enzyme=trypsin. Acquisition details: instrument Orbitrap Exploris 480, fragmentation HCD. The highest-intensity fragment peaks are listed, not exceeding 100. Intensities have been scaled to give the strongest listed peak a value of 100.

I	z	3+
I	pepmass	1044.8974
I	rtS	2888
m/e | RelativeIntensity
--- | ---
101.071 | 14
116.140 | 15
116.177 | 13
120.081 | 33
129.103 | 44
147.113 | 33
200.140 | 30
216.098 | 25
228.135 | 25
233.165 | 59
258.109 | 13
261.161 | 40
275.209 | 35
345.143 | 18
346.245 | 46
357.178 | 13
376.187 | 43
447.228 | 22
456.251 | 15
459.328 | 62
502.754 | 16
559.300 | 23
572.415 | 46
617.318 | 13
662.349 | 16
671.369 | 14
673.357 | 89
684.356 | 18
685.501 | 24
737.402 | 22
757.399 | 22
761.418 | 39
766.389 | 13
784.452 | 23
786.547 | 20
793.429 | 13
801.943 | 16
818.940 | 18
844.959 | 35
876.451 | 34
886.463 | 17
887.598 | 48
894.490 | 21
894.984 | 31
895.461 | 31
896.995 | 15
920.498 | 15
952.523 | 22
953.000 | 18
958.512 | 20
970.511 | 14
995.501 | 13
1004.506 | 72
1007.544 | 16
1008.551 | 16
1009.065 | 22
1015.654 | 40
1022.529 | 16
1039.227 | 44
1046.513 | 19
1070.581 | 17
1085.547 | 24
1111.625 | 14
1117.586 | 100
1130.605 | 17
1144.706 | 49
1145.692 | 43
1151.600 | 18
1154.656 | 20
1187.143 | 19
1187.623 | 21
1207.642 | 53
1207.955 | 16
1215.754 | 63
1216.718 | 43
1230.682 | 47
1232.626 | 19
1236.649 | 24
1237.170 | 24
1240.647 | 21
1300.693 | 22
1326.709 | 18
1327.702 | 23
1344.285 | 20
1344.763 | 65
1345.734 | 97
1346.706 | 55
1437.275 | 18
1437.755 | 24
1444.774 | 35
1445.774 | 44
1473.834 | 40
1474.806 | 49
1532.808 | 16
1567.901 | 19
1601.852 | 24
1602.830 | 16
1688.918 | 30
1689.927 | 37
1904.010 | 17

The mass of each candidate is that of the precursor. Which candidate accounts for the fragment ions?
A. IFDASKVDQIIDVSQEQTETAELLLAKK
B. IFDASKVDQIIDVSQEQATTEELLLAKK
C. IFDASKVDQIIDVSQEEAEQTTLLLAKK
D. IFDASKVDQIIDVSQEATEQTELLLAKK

Pick C, IFDASKVDQIIDVSQEEAEQTTLLLAKK. Counting the matched b and y ions gives 29 for A, 30 for B, 33 for C and 28 for D.

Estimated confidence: very high
Ion assignments:
  147.113 y1
  275.209 y2
  346.245 y3
  459.328 y4
  572.415 y5
  685.501 y6
  786.547 y7
  887.598 y8
  1015.654 y9
  1144.706 y10
  1215.754 y11
  1344.763 y12
  1473.834 y13
  737.402 y13²⁺
  1601.852 y14
  1688.918 y15
  844.959 y15²⁺
  894.490 y16²⁺
  1008.551 y18²⁺
  261.161 b2
  376.187 b3
  447.228 b4
  662.349 b6
  761.418 b7
  876.451 b8
  1004.506 b9
  502.754 b9²⁺
  1117.586 b10
  559.300 b10²⁺
  1230.682 b11
  673.357 b12²⁺
  1444.774 b13
  766.389 b14²⁺
  129.103 y1-H2O
  1327.702 b12-H2O
  757.399 b14-H2O²⁺
  233.165 a2
  1039.227 parent-NH3³⁺
  200.140 internal AK
  216.098 internal SQ
  258.109 internal QE
  345.143 internal SQE
  357.178 internal DQI
  101.071 imm(Q)
  120.081 imm(F)
  894.984 y16²⁺ isotope
  1445.774 b13 isotope
  1689.927 y15 isotope